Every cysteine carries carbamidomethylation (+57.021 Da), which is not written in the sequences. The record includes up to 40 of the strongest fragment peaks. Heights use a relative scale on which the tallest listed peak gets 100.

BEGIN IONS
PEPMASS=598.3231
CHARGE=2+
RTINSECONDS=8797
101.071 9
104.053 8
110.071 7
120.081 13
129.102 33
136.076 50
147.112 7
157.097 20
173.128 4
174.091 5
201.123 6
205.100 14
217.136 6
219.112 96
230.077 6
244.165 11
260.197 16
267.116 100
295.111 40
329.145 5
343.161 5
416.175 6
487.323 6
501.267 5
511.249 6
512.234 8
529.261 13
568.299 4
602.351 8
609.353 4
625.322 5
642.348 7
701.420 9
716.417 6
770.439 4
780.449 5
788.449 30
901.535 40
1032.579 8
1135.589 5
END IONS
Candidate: YMLSVDNLKL [confident]
Formula: C54H90N12O16S
Explained intensity: 55%
Backbone bonds with an ion: 7 of 9
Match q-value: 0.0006
Source protein: Dynamin-1 (DNM1, Q05193)
Residues: 563-572
Taxon: Homo sapiens
Precursor neutral mass: 1194.632 Da
Cleavage: one end was not made by the enzyme
Peak annotations: {"104.053": "immonium M", "136.076": "immonium Y", "173.128": "internal LS-CO", "201.123": "internal LS", "230.077": "internal DN", "260.197": "y2+", "267.116": "a2+", "295.111": "b2+", "329.145": "internal VDN", "343.161": "internal DNL", "416.175": "internal SVDN", "487.323": "y4+", "602.351": "y5+", "701.420": "y6+", "770.439": "y7-H2O+", "788.449": "y7+", "901.535": "y8+", "1032.579": "y9+"}

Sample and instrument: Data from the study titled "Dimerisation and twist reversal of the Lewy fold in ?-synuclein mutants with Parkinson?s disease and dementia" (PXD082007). In terms of species, the sample is from Homo sapiens. Recorded for this sample: material: brain; extract: sarkosyl-insoluble fraction; method: label-free LC-MS/MS, Q Exactive Plus. The protease used was trypsin. Frag. method: HCD.